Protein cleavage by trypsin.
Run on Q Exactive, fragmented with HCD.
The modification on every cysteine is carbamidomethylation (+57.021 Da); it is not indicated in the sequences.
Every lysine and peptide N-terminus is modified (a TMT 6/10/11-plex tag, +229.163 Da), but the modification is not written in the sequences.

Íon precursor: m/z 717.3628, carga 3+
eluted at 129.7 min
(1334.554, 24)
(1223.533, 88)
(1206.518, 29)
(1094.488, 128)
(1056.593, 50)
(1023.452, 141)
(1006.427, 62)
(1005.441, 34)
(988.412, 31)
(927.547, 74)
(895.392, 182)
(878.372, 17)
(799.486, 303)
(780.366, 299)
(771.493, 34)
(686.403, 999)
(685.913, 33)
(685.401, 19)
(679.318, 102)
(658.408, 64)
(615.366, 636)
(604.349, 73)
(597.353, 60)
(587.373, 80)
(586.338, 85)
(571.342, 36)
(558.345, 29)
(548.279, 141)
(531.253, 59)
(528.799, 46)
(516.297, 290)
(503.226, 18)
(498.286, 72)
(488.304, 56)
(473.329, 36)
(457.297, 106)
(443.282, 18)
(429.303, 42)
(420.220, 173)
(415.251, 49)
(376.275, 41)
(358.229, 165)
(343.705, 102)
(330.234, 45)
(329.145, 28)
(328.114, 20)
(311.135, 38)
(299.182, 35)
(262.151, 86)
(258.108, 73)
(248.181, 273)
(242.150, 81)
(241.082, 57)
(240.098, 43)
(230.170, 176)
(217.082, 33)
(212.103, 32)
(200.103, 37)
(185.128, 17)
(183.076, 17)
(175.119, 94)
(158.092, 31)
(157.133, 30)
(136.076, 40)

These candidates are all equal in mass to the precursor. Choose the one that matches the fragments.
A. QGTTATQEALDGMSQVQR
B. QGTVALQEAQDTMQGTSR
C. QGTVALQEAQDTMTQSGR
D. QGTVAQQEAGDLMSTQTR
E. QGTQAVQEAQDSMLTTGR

Candidate B.

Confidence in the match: secure
What each peak is: 157.13 (internal-AL-CO) | 158.09 (y1-NH3) | 175.12 (y1) | 185.13 (internal-AL) | 200.10 (internal-AQ) | 217.08 (internal-DT) | 230.17 (whole tag) | 240.10 (internal-QE-H2O) | 242.15 (internal-LQ) | 258.11 (internal-QE) | 262.15 (y2) | 311.14 (internal-QEA-H2O) | 329.15 (internal-QEA) | 330.23 (a1) | 358.23 (b1) | 415.25 (b2) | 420.22 (y4) | 488.30 (a3) | 498.29 (b3-H2O) | 503.23 (y9-H2O^2) | 516.30 (b3) | 531.25 (y5-NH3) | 548.28 (y5) | 587.37 (a4) | 597.35 (b4-H2O) | 615.37 (b4) | 658.41 (a5) | 679.32 (y6) | 686.40 (b5) | 771.49 (a6) | 780.37 (y7) | 799.49 (b6) | 878.37 (y8-NH3) | 895.39 (y8) | 927.55 (b7) | 1005.44 (y9-H2O) | 1006.43 (y9-NH3) | 1023.45 (y9) | 1056.59 (b8) | 1094.49 (y10) | 1223.53 (y11) | 1334.55 (y12-NH3)